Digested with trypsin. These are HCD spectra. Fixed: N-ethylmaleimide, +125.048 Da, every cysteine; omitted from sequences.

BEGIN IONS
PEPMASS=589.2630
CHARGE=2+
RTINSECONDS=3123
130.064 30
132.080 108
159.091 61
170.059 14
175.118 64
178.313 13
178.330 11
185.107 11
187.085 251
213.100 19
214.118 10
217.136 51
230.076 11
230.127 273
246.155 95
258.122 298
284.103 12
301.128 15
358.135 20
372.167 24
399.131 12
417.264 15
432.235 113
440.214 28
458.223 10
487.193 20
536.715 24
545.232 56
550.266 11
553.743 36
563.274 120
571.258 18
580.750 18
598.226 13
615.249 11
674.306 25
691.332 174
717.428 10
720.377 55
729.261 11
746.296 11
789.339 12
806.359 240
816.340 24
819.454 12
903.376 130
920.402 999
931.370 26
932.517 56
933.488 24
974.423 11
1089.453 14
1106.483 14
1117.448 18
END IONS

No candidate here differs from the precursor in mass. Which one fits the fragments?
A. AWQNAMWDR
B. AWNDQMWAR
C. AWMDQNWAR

Answer: B
Matching the b and y ions to the spectrum gives 6 for A, 14 for B and 8 for C.

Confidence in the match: near certain, 99%
Fragment assignments:
mz,ion
920.402,y7
258.122,b2
230.127,a2
806.359,y6
691.332,y5
903.376,y7-NH3
563.274,y4
432.235,y3
246.155,y2
175.118,y1
159.091,immonium W
545.232,y8-NH3++
553.743,y8++
674.306,y5-NH3
372.167,b3
487.193,b4
358.135,int NDQ
580.750,parent-NH3++
301.128,int WN
1089.453,y8-NH3
1106.483,y8
598.226,b5-NH3
789.339,y6-NH3
615.249,b5
230.076,int ND
746.296,b6
729.261,b6-NH3